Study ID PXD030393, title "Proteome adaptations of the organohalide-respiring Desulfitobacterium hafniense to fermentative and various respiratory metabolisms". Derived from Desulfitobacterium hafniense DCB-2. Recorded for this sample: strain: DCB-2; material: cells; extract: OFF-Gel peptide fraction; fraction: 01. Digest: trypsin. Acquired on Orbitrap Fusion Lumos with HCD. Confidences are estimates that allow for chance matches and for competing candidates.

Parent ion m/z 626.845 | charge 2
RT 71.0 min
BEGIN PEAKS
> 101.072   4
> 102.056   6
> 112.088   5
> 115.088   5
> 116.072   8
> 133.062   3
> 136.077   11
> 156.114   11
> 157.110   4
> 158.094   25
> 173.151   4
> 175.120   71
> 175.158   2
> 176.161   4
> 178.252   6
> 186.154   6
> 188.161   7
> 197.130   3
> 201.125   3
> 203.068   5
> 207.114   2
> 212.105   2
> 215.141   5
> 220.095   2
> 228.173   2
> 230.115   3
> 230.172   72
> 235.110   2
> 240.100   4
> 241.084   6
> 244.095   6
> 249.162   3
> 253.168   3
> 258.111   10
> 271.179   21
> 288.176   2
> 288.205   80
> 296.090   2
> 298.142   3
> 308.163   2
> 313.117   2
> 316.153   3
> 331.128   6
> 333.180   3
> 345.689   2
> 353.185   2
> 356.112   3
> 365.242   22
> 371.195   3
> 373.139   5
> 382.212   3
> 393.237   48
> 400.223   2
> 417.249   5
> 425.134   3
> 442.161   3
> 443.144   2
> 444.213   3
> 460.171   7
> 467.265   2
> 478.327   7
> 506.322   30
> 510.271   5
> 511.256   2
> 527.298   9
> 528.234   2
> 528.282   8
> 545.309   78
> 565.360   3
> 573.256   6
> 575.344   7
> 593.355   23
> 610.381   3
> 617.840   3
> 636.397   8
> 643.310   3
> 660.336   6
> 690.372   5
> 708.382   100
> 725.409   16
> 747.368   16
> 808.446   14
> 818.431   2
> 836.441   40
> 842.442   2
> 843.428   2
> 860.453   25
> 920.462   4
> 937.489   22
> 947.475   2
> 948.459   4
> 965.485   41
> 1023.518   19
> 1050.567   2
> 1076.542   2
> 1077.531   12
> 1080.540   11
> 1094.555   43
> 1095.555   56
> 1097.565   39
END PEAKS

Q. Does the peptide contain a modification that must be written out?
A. The answer is yes: a TMT 6/10/11-plex tag on the N-terminus.

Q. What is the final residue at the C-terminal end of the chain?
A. Arginine, i.e. R.

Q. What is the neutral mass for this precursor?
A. 1251.675 Da, which is the difference m/z − 1.00728 multiplied by 2.

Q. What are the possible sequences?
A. (+229.16)-YLSDQELR, 99%

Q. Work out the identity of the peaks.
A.
101.072	immonium Q
102.056	immonium E
112.088	immonium R-NH3
136.077	immonium Y
157.110	y1-H2O
158.094	y1-NH3
175.120	y1
201.125	int LS
203.068	int SD
230.115	int QE-CO
230.172	whole tag
240.100	int QE-H2O
244.095	int DQ
258.111	int QE
271.179	y2-NH3
288.205	y2
298.142	int LSD-H2O
313.117	int SDQ-H2O
316.153	int LSD
331.128	int SDQ
353.185	int QEL-H2O
365.242	a1
371.195	int QEL
373.139	int DQE
393.237	b1
400.223	y3-NH3
417.249	y3
444.213	int LSDQ
460.171	int SDQE
478.327	a2
506.322	b2
527.298	y4-H2O
528.282	y4-NH3
545.309	y4
565.360	a3
575.344	b3-H2O
593.355	b3
617.840	p-H2O++
643.310	y5-NH3
660.336	y5
690.372	b4-H2O
708.382	b4
747.368	y6
808.446	a5
818.431	b5-H2O
836.441	b5
842.442	y7-H2O
843.428	y7-NH3
860.453	y7
937.489	a6
947.475	b6-H2O
948.459	b6-NH3
965.485	b6

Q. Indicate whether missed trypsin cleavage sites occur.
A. None.

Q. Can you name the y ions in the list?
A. y1, y2, y3, y4, y5, y6 and y7.

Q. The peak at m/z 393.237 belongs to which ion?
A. m/z: 393.237 | Ion: b1 | Description: the first residue (Y), charge 1+

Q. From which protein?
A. site-specific DNA-methyltransferase (adenine-specific) (Dhaf_3954, B8FSH9), residues 36 to 43.